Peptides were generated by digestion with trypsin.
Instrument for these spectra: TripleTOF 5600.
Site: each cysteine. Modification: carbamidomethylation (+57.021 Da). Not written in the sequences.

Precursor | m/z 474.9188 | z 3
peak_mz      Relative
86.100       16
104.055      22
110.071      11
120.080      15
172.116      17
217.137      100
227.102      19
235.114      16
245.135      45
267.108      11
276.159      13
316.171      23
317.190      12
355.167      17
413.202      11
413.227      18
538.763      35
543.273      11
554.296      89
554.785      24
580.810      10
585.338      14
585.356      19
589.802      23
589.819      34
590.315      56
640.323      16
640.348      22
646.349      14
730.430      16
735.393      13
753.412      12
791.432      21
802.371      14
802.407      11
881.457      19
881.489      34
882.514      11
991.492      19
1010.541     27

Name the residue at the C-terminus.
Lysine, i.e. K.

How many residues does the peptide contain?
A total of 13 residues.

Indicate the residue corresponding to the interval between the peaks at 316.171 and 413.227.
Measured gap 97.056 versus residue mass 97.053: a match to proline (P).

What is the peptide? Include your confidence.
MLAPEGALNIHEK (very high)

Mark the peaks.
mz,ion
276.16,y2
640.35,y5
753.41,y6
881.49,y8
554.30,y10^2
589.82,y11^2
646.35,y12^2
245.14,b2
316.17,b3
413.23,b4
1010.54,b10
580.81,y11-H2O^2
217.14,a2
227.10,internal-PE
267.11,internal-HE
355.17,internal-APEG
86.10,immonium L/I
104.06,immonium M
110.07,immonium H

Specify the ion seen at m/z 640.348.
m/z 640.348 is due to y5, that is, the last 5 residues (NIHEK), charge 1+.